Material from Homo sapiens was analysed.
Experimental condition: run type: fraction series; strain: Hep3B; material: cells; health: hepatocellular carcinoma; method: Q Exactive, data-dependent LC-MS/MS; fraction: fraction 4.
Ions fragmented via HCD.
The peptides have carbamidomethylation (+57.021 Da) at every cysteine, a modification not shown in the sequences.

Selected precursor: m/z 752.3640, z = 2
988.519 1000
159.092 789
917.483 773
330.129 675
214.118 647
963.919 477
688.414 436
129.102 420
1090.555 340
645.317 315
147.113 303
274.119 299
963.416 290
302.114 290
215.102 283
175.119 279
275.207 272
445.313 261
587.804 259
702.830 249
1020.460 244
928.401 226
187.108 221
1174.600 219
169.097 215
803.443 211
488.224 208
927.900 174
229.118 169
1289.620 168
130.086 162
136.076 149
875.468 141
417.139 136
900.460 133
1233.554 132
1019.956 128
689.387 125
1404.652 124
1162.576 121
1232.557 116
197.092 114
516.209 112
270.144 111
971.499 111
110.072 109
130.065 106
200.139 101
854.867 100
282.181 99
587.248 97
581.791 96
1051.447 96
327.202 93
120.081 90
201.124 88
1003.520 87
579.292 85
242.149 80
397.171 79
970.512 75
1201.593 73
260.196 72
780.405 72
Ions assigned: 147.113 is y1, 275.207 is y2, 445.313 is y4, 688.414 is y6, 803.443 is y7, 917.483 is y8, 988.519 is y9, 1174.600 is y10, 587.804 is y10(2+), 1289.620 is y11, 645.317 is y11(2+), 1404.652 is y12, 702.830 is y12(2+), 215.102 is b2, 330.129 is b3, 516.209 is b4, 587.248 is b5, 129.102 is y1-18, 130.086 is y1-17, 900.460 is y8-17, 970.512 is y9-18, 971.499 is y9-17, 579.292 is y10-17(2+), 197.092 is b2-18, 187.108 is a2, 274.119 is internal DW-28, 302.114 is internal DW, 417.139 is internal DDW, 159.092 is immonium W
First choice: VDDWANDGWGLKK, probability 99%
Mods: none
Cleavages seen: 10 of 12
Taxon: Homo sapiens
Neutral mass: 1502.713 Da